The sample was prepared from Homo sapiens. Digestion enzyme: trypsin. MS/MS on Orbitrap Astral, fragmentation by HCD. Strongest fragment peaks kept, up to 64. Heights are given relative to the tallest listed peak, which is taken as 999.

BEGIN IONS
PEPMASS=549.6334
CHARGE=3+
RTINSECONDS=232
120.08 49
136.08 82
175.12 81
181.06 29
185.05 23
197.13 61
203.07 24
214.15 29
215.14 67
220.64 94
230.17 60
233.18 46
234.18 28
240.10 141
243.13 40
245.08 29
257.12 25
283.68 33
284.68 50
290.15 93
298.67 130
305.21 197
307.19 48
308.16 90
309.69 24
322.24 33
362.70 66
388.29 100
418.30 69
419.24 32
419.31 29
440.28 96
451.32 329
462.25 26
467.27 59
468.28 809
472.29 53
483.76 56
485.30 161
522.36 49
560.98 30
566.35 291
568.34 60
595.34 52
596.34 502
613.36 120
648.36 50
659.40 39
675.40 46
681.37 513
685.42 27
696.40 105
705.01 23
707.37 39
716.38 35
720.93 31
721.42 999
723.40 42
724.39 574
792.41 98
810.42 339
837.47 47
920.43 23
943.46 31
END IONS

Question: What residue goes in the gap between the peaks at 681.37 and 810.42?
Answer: The spacing comes out at 129.05. That corresponds to glutamate (E), residue mass 129.04.

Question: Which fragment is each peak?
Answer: b1 = 468.28 | b3 = 724.39 | y3 = 681.37 | b2 = 596.34 | y4 = 810.42 | y1 = 451.32 | y2 = 566.35 | whole tag = 305.21 | a3 = 696.40 | y4-H2O = 792.41 | a1 = 440.28 | immonium Y = 136.08 | internal-LE-CO = 215.14 | a2 = 568.34 | b4 = 837.47 | internal-LE = 243.13 | b3-NH3 = 707.37 | y2^2+ = 283.68 | internal-ED = 245.08 | y5^2+ = 462.25 | internal-QQ = 257.12

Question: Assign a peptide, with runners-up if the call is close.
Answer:
1. (tmtpro)-YQQLEDDK(tmtpro), probability 99%

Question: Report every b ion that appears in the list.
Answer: b1, b2, b3 and b4.